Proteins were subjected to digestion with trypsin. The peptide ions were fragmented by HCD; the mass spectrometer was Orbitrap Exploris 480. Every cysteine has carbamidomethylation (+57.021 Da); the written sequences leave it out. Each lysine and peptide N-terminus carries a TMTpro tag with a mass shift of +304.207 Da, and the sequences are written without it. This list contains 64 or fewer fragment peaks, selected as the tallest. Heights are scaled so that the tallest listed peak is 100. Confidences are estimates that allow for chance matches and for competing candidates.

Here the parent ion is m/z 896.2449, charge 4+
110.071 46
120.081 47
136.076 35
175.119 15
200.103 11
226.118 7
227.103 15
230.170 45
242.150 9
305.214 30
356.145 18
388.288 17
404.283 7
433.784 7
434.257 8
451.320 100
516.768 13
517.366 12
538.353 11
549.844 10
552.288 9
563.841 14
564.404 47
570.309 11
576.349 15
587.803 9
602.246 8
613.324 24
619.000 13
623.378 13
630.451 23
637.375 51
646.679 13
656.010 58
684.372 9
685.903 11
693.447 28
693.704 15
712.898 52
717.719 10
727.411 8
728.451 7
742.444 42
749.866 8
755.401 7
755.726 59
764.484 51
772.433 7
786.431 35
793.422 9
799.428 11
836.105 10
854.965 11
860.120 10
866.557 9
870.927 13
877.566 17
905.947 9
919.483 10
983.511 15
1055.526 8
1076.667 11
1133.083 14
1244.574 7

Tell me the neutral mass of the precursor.
3580.950 Da, where the mass equals 4 times (m/z − 1.00728).

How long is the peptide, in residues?
It contains 24 residues.

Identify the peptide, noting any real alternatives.
KLEGDASDFHEQIADLQAQIAELK (very high, 98%)

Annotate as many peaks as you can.
imm(H): 110.071
imm(F): 120.081
internal QA: 200.103
internal QI: 242.150
cleaved tag: 305.214
y1: 451.320
y2: 564.404
b10+++: 570.309
b5++: 576.349
b11+++: 613.324
b12+++: 656.010
y3: 693.447
b13+++: 693.704
b8++: 712.898
b15+++: 755.726
y4: 764.484
b9++: 786.431
b16+++: 793.422
b17+++: 836.105
b10++: 854.965
y5: 877.566
b11++: 919.483
b12++: 983.511
y7: 1076.667
b15++: 1133.083

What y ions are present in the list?
y1, y2, y3, y4, y5 and y7.